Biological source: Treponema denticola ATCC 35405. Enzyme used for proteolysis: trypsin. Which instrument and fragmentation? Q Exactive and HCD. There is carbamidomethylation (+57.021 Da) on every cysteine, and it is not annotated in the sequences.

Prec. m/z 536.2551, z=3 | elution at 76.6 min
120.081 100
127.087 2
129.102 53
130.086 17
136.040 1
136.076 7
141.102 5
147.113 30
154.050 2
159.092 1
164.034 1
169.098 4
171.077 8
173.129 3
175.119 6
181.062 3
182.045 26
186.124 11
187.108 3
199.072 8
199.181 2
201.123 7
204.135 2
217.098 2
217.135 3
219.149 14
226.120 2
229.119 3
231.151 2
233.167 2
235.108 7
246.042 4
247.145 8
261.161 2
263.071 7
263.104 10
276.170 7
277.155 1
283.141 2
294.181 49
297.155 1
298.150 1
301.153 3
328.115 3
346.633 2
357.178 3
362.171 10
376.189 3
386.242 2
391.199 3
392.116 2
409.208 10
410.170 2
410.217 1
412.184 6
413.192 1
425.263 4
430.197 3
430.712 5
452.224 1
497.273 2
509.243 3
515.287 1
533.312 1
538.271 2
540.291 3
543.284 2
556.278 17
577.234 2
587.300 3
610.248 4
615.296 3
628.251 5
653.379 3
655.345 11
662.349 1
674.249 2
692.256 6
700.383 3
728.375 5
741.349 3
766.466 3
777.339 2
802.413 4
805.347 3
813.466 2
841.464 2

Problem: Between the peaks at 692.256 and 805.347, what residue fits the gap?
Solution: The residue matching the gap of 113.091 is leucine or isoleucine (L/I), residue mass 113.084.

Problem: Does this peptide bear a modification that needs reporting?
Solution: Yes, the peptide bears oxidation on M2.

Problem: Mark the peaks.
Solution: 147.113 -> y1 | 294.181 -> y2 | 409.208 -> y3 | 556.278 -> y4 | 655.345 -> y5 | 802.413 -> y6 | 263.071 -> b2 | 392.116 -> b3 | 577.234 -> b5 | 692.256 -> b6 | 346.633 -> b6^2 | 805.347 -> b7 | 129.102 -> y1-H2O | 130.086 -> y1-NH3 | 276.170 -> y2-H2O | 277.155 -> y2-NH3 | 391.199 -> y3-H2O | 538.271 -> y4-H2O | 199.072 -> b2-CH4SO | 328.115 -> b3-CH4SO | 674.249 -> b6-H2O | 186.124 -> int(GK) | 201.123 -> int(DL-CO) | 219.149 -> int(FV-CO) | 229.119 -> int(DL) | 233.167 -> int(LF-CO) | 235.108 -> int(FD-CO) | 247.145 -> int(FV) | 261.161 -> int(LF) | 263.104 -> int(FD) | 301.153 -> int(GKD) | 362.171 -> int(VFD) | 376.189 -> int(DLF) | 410.170 -> int(FDF) | 430.197 -> int(EGKD) | 509.243 -> int(FVFD) | 120.081 -> Imm-F

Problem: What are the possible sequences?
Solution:
1. DM[+15.9949]EGKDLFVFDFK	confident, 99%

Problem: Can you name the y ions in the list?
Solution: y1, y2, y3, y4, y5 and y6.